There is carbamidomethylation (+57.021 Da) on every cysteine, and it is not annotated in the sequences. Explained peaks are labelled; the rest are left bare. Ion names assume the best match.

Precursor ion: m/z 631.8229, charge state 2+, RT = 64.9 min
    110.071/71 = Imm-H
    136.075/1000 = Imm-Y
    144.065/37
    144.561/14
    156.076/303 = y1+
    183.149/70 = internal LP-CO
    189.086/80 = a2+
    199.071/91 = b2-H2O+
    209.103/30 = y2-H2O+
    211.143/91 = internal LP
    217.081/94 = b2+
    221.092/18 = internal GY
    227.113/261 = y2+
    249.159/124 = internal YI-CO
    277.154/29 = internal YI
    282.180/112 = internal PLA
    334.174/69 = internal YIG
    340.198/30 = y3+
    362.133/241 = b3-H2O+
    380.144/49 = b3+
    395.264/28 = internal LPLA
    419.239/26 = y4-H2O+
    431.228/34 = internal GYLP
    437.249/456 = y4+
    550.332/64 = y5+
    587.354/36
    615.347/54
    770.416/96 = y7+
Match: DTYIGYLPLAH 99%
Modifications: none; Elemental formula: C60H87N13O17; Precursor error: -2.4 ppm; Cleavages seen: 8 of 10; Source protein: long-chain-fatty-acid--CoA ligase (ACSL4, F1MBW3); Taxon: Bos taurus; Termini: one end was not made by the enzyme; Order taken from the database: D1-T2, G5-Y6

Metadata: The sample material stems from Bos taurus. Conditions of this sample: strain: TBL20 (BL20 infected with Theileria annulata Hissar); material: extracellular vesicles from culture supernatant; treatment: Theileria annulata infection; time: 12 hours conditioning; medium: RPMI with 20% EV-depleted fetal calf serum; extract: ultracentrifugation EV pellet, tryptic digest. Digestion of the proteins employed trypsin. Analysis was carried out on Q Exactive.